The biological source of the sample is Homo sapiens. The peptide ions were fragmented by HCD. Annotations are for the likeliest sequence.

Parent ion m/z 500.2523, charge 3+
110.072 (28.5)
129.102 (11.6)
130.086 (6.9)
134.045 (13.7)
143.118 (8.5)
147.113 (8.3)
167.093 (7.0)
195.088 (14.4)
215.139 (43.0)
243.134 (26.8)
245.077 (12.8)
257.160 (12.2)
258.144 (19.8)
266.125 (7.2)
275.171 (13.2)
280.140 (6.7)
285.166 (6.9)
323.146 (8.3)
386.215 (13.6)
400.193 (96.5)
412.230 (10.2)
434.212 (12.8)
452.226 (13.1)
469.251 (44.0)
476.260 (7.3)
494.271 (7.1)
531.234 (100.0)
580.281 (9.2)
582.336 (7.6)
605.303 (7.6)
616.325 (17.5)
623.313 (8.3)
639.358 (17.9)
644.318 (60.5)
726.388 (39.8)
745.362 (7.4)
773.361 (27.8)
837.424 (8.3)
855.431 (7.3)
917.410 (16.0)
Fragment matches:
  147.11 y1
  275.17 y2
  412.23 y3
  469.25 y4
  582.34 y5
  639.36 y6
  726.39 y7
  855.43 y8
  285.17 b2
  400.19 b3
  531.23 b4
  644.32 b5
  773.36 b6
  917.41 b8
  129.10 y1-H2O
  130.09 y1-NH3
  257.16 y2-H2O
  258.14 y2-NH3
  452.23 y4-NH3
  837.42 y8-H2O
  616.33 a5
  745.36 a6
  167.09 internal-GH-CO
  195.09 internal-GH
  215.14 internal-LE-CO
  243.13 internal-LE
  266.13 internal-HQ
  323.15 internal-GHQ
  110.07 immonium H
Suggested sequence: RQDMLESGLGHQK, 99%
Chemical formula: C61H103N21O21S
Backbone bonds with an ion: 11 of 12
Species: Homo sapiens
Observed mass: 1497.735 Da
Residues whose order the peaks leave open: R1-Q2